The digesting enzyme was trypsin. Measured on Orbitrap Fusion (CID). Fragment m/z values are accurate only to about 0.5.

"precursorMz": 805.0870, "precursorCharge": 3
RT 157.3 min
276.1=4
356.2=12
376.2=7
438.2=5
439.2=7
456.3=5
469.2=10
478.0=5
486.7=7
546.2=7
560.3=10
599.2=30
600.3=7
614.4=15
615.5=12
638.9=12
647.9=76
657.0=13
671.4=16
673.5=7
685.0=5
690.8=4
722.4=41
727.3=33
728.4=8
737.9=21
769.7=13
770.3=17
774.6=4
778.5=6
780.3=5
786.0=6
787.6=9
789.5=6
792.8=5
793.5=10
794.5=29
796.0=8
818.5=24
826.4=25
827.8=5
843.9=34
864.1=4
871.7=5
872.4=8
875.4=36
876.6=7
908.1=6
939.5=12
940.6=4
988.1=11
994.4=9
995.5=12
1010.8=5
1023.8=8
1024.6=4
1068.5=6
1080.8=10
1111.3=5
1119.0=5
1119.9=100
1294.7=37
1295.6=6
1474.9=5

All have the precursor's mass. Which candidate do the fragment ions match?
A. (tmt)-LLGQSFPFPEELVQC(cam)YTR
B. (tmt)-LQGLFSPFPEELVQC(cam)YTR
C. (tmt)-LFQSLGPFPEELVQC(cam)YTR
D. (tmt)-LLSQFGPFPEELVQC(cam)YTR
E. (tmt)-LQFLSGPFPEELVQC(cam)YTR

Answer: D

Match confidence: 99%
Interpreted peaks: [(276.1, "y2"), (439.2, "y3"), (727.3, "y5"), (826.4, "y6"), (939.5, "y7"), (1068.5, "y8"), (1294.7, "y10"), (647.9, "y10^2+"), (770.3, "y12^2+"), (872.4, "y14^2+"), (456.3, "b2"), (671.4, "b4"), (818.5, "b5"), (875.4, "b6"), (673.5, "b10^2+"), (1474.9, "b11"), (737.9, "b11^2+"), (794.5, "b12^2+"), (843.9, "b13^2+"), (908.1, "b14^2+"), (988.1, "b15^2+"), (1119.9, "b17^2+"), (638.9, "y10-18^2+"), (789.5, "y13-18^2+"), (599.2, "y4 or y9^2+"), (728.4, "y5 13C"), (876.6, "b6 13C"), (940.6, "y7 13C"), (1295.6, "y10 13C")]